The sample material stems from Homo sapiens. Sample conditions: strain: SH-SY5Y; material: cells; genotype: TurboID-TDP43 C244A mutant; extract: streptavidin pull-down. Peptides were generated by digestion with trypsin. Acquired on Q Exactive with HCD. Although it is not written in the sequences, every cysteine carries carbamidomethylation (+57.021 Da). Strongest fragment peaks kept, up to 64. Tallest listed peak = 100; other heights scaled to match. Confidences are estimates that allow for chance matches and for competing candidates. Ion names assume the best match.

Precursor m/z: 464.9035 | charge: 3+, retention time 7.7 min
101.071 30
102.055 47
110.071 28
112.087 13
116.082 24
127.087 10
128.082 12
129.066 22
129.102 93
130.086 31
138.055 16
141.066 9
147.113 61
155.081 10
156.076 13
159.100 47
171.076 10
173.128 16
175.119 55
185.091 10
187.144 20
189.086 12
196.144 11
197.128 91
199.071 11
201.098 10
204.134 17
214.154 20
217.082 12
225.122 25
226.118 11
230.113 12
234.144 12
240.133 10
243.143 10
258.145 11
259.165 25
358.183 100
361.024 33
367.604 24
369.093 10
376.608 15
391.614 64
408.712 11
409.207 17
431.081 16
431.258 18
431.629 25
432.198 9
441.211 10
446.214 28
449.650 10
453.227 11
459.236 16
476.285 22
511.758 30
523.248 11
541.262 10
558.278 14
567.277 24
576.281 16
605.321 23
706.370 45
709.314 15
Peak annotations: 101.071 a(1); 102.055 imm(E); 129.102 y(1)-18; 130.086 y(1)-17; 147.113 y(1); 214.154 a(2); 225.122 b(2)-17; 408.712 y(7)-18^2+; 409.207 y(7)-17^2+; 476.285 y(4); 511.758 y(9)^2+; 541.262 b(5)-18; 567.277 y(10)-18^2+; 576.281 y(10)^2+; 605.321 y(5); 706.370 y(6)
ID: QLESTQTESNKK
Reliability: secure
Other candidates: none found
Calculated monoisotopic mass: 1391.6892 Da | From protein: Kinesin-1 heavy chain (KIF5B, P33176) | Residues: 610-621 | Precursor neutral mass: 1391.689 Da | Residues whose order the peaks leave open: Q1-L2, S4-Q6, S9-K11